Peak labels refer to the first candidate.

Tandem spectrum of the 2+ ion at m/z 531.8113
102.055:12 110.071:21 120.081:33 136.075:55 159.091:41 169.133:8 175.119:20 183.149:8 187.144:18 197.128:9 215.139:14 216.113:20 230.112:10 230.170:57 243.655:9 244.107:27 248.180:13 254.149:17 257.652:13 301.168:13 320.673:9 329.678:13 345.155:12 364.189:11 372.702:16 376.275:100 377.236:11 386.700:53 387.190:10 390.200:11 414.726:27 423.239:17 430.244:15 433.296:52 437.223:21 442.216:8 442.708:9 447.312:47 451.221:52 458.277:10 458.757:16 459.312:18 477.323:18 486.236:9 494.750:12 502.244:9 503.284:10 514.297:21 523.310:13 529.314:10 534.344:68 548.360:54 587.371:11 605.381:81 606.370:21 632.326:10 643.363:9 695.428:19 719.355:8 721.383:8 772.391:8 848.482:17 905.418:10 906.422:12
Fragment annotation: y1 376.275, y2 433.296, y3 534.344, y4 605.381, y6 848.482, b2 215.139, y4-H2O 587.371, b2-H2O 197.128, b3-H2O 254.149, a2 187.144, internal ATG 230.112, internal TGW 345.155, imm. W 159.091, intact tag 230.170
Proposed peptide: LTGWATGK(+229.16) (prob. 99%)
Elemental formula: C46[13C]4H80N11[15N]O13
Calculated mass: 1061.6072 Da
Matched intensity: 36%
Measured neutral mass: 1061.608 Da
Order not shown by the fragments: L1-T2, G3-W4

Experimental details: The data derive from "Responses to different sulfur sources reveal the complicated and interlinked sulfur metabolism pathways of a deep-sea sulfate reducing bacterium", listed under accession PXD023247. The sample material stems from Oceanidesulfovibrio marinus. Experimental condition: run type: fraction series; strain: CS1; material: cells. The peptides come from proteins digested with trypsin. Instrument: Q Exactive Plus; fragmentation: HCD.